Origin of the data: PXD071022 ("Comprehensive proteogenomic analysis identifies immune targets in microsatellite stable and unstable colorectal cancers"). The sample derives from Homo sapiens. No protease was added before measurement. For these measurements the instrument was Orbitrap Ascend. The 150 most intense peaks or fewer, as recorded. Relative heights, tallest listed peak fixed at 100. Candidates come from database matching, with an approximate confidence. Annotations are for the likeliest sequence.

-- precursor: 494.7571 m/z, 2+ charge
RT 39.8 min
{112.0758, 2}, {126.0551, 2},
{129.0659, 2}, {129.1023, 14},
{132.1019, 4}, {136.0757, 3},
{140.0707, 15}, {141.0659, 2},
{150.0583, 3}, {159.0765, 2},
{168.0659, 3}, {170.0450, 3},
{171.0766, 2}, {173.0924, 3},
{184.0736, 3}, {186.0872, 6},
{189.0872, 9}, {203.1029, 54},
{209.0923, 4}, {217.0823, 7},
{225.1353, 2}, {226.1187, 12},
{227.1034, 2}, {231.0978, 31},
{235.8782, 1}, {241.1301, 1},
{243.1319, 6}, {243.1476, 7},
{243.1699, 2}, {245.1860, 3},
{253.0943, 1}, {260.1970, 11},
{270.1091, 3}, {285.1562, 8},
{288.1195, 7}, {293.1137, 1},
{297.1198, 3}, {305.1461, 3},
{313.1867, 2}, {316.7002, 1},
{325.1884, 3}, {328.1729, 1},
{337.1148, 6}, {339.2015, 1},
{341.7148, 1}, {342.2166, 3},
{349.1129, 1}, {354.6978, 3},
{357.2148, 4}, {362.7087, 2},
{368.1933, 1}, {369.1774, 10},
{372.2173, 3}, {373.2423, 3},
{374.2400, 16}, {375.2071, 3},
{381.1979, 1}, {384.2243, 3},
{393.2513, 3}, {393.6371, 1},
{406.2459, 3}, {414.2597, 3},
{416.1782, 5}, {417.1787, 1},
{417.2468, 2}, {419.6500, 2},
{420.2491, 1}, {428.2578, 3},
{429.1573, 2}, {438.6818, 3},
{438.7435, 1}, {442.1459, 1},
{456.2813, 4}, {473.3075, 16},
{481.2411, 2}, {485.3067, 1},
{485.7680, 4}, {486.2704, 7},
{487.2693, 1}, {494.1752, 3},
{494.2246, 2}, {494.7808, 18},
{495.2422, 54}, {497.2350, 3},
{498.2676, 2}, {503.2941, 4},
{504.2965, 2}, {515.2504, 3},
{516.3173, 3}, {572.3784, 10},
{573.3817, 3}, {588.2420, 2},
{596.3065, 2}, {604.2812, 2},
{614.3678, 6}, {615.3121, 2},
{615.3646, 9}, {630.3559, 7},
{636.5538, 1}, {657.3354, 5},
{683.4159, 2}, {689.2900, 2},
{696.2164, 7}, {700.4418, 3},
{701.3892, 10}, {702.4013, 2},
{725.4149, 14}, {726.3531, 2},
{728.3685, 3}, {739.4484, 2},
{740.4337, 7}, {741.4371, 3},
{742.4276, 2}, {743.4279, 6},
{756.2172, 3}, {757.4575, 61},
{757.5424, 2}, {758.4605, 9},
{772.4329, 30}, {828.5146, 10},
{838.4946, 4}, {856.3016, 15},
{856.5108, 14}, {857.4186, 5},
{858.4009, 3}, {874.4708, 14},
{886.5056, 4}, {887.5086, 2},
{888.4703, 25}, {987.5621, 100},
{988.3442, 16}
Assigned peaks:
132.1019 → y1 +L
417.2468 → y3 +RE
516.3173 → y4 +V
630.3559 → y5 +N
701.3892 → y6 +A
772.4329 → y7 +A
217.0823 → b2 +SE
288.1195 → b3 +A
728.3685 → b7
857.4186 → b8 +E
243.1319 → y2-H2O
270.1091 → b3-H2O
189.0872 → a2
Proposed peptide: SEAANVREL
Probability: 90%
PTMs: none; Formula: C40H69N13O16; Monoisotopic mass: 987.4985 Da; Precursor mass error: +1.1 ppm; Share of listed intensity explained: 11%; From protein: Tumor necrosis factor alpha-induced protein 2 (TNFAIP2, Q03169); Species: Homo sapiens; Observed mass: 987.500 Da
Probably mixed in: TEGQVVNKL (2+, m/z 494.28): b2 231.0978, y2 260.1970, y3 374.2400, b4 416.1782, y4 473.3075, b5 515.2504, y5 572.3784, y7 757.4575, y8 886.5056